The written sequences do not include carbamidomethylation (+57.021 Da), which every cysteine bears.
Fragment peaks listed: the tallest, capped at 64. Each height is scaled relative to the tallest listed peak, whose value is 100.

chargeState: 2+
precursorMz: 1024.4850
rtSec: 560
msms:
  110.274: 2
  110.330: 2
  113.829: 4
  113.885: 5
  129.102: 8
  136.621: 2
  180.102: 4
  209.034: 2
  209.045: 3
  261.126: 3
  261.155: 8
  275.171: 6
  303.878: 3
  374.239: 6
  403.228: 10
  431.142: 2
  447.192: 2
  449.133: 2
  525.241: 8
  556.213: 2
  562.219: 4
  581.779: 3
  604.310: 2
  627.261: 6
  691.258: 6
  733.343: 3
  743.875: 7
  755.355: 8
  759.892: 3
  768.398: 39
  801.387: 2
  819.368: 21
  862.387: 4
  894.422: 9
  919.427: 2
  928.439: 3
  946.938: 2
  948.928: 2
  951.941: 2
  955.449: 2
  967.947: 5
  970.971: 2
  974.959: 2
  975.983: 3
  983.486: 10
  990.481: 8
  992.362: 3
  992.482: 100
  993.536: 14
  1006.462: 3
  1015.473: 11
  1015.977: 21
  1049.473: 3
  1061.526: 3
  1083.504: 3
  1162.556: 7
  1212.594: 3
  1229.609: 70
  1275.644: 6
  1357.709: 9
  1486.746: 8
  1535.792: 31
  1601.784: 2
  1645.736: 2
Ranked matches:
1. LM[+15.9949]GEDEKPAAKENSEGAGAK | very strong
Chemical formula: C83H138N24O34S; Theoretical neutral mass: 2046.9528 Da; Precursor mass error: +1.3 ppm; Intensity explained: 60%; Bonds covered: 12 of 19; Organism: Homo sapiens; Observed mass: 2046.955 Da; Order not shown by the fragments: G3-E4, P8-A9, N13-E15, G16-A17, G18-K20
Identified fragments: {"129.102": "y1-H2O", "261.126": "b2", "275.171": "y3", "403.228": "y5", "431.142": "int GEDE", "447.192": "b4", "449.133": "int M[+15.9949]GED", "562.219": "b5", "627.261": "b6-CH4SO", "691.258": "b6", "733.343": "y8", "743.875": "y15(2+)", "755.355": "b7-CH4SO", "801.387": "y16(2+)", "862.387": "y9", "894.422": "y18(2+)", "967.947": "y19(2+)", "990.481": "y10", "992.482": "parent-CH4SO(2+)", "1015.473": "parent-H2O(2+)", "1015.977": "parent-NH3(2+)", "1061.526": "y11", "1212.594": "y13-NH3", "1229.609": "y13", "1357.709": "y14", "1486.746": "y15", "1601.784": "y16", "1645.736": "b15"}

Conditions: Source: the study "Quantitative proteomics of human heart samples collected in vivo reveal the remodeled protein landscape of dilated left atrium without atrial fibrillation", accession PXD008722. Sample organism: Homo sapiens. Sample conditions: material: right atrium biopsy; clinical group: mitral valve regurgitation; fraction: 6. Protease for the digest: trypsin. The peptide ions were fragmented by HCD; the mass spectrometer was Q Exactive.